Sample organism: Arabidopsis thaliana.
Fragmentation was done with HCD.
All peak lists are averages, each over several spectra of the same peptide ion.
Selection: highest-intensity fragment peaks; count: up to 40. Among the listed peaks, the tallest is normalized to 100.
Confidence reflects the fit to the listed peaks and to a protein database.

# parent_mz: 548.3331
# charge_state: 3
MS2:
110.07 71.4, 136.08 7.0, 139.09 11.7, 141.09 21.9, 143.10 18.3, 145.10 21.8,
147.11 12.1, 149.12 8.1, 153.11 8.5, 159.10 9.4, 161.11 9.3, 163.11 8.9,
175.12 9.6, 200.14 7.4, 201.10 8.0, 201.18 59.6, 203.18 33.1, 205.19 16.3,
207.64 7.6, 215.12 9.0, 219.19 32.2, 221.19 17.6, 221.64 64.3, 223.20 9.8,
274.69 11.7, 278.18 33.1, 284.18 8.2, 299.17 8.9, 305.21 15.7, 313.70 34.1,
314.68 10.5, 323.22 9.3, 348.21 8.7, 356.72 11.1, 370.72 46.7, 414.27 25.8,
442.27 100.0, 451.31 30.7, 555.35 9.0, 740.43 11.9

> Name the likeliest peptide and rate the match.
[iTRAQ8plex]-HIANLAGNPK[iTRAQ8plex] - 0.99

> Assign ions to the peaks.
110.07 Imm-H
221.64 b1^2
274.69 y2^2
278.18 b2^2
299.17 internal-IAN
305.21 intact tag
313.70 b3^2
370.72 b4^2
414.27 a1
442.27 b1
451.31 y1
555.35 b2
740.43 b4

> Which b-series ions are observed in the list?
b1, b2, b3 and b4.

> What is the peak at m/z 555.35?
The ion observed at m/z 555.35 is b2. It represents the first 2 residues (HI), charge 1+.